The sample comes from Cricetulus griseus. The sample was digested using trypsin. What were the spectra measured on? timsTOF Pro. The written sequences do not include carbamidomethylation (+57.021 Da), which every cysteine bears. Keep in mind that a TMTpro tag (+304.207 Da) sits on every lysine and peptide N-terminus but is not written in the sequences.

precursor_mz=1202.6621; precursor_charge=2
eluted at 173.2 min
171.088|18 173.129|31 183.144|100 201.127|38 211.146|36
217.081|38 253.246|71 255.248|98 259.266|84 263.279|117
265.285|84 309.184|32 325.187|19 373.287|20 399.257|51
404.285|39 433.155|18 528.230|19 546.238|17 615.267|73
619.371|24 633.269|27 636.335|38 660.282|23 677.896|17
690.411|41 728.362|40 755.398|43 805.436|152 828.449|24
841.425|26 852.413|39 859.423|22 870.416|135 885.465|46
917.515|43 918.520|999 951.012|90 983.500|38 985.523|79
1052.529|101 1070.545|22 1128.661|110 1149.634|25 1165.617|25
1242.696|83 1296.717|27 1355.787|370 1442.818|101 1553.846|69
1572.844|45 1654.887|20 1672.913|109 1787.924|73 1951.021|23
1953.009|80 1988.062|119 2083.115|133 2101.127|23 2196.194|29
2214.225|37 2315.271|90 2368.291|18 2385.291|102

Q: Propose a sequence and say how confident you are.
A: VGSAADIPINISETDLSLLTA (99%)

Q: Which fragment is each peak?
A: b1 404.285; b4 619.371; b5 690.411; b6 805.436; b7 918.520; b9 1128.661; b10 1242.696; b11 1355.787; b12 1442.818; b14 1672.913; b15 1787.924; b17 1988.062; b18 2101.127; b19 2214.225; b20 2315.271; y4-H2O 399.257; b13-H2O 1553.846; b14-H2O 1654.887; b18-H2O 2083.115; b19-H2O 2196.194; internal IP 211.146; internal SE 217.081; internal PIN 325.187; internal SETD 433.155

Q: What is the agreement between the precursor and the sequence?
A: Taking 1202.6607 as the calculated m/z, the error equals +1.1 ppm.

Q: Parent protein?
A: Filamin, alpha (Flna, A0A8C2LZW1), residues 1965 to 1985 (shared; other genes: 1).